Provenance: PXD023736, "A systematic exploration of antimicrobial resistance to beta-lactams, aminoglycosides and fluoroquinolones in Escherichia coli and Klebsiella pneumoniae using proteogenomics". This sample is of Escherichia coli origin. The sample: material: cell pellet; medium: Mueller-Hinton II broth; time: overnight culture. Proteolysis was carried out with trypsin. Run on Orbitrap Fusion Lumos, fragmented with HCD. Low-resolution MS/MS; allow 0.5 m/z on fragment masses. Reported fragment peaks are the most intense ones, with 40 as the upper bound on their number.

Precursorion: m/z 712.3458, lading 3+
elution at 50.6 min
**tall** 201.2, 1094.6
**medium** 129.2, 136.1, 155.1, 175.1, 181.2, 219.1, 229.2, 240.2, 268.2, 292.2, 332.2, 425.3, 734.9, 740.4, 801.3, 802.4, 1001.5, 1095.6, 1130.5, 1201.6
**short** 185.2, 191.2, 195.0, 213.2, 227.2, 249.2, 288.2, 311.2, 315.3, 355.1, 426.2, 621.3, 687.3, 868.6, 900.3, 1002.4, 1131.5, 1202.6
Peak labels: 201.2 is a2, 136.1 is imm Y, 425.3 is y3, 801.3 is y6, 734.9 is y13²⁺, 1001.5 is y8, 1201.6 is y10, 175.1 is y1, 229.2 is b2, 1130.5 is y9, 802.4 is y6 M+1, 1202.6 is y10 M+1, 213.2 is y3²⁺, 1131.5 is y9 M+1, 687.3 is y5, 426.2 is y3 M+1, 288.2 is y2, 1002.4 is y8 M+1, 900.3 is y7
Likeliest peptide: DIYQM(ox)PGIAETVNFDHIR
Probability correct: 0.99
Other candidates: none
Mods: oxidation on M5
Molecular formula: C94H143N25O30S
Calculated monoisotopic mass: 2134.0153 Da
Precursor mass error: +0.1 ppm
Matched intensity: 43%
Bond coverage: 11 of 17
Order not fixed by the main ion series: D1-I2, Y3-M5, P6-I8, F14-D15